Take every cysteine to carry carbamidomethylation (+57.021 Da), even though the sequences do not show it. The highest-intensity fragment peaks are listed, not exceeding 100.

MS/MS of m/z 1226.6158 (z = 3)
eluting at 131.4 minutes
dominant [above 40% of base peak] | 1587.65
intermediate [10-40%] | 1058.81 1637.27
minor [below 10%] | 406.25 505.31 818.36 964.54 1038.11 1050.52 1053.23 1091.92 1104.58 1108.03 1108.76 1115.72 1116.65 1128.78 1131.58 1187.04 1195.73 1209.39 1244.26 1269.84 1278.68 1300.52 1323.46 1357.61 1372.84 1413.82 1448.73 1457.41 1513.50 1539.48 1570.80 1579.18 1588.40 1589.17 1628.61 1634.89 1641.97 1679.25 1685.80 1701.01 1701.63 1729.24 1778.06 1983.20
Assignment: NYQVPYSINLNGTSTNILSNLSFSNKPWTNYK
Estimated confidence: 90%
Calculated mass: 3676.8162 Da
Explained intensity: 75%
Cleavages seen: 5 of 31
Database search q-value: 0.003
Source protein: 65 kDa membrane protein (NWMN_1872, A6QIG2)
Protein's organism: Staphylococcus aureus
Peak annotations:
- 406.25: b3
- 505.31: b4
- 1058.81: y28(3+)
- 1091.92: y29(3+)
- 1357.61: y24(2+)
- 1413.82: y25(2+)
- 1457.41: y26(2+)
- 1579.18: y28-NH3(2+)
- 1587.65: y28(2+)
- 1637.27: y29(2+)

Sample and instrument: Species of origin: Staphylococcus aureus subsp. aureus str. Newman. Digestion: trypsin. Fragmentation | CID. Fragment tolerance: 0.5 m/z.